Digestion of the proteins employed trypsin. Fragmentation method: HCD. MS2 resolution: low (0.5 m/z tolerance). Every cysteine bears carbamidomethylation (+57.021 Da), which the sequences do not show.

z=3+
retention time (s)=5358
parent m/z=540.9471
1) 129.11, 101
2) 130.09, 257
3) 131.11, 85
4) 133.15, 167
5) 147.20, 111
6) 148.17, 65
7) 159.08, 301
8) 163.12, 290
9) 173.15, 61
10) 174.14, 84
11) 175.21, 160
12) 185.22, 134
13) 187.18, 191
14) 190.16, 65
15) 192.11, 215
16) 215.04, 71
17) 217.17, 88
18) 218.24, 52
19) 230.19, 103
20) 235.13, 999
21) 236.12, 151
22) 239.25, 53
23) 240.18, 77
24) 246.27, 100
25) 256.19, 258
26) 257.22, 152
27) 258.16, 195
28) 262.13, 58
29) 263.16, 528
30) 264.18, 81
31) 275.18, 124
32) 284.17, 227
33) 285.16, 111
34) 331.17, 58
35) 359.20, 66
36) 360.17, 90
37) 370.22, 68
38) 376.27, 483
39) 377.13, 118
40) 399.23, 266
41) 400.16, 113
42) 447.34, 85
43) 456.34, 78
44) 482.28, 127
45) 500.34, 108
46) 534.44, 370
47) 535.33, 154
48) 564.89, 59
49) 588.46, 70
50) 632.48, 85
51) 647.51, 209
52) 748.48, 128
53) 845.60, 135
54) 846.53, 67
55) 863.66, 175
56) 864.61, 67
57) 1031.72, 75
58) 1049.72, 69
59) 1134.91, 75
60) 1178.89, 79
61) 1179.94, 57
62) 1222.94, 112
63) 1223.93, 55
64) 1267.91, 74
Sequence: DFIVPWDTLSATQK - firm
Molecular formula: C75H113N17O23
Calculated monoisotopic mass: 1619.8195 Da
Mass error: -0.0 ppm
Labelled peaks: y1-18 (129.11) | y1-17 (130.09) | y1 (147.20) | imm. W (159.08) | a2 (235.13) | y2-17 (258.16) | b2 (263.16) | y2 (275.18) | y3 or b3 (376.27) | y4 (447.34) | y5 (534.44) | y5 isotope (535.33) | y10-18^2 (564.89) | y6 (647.51) | y7 (748.48) | y9 (1049.72)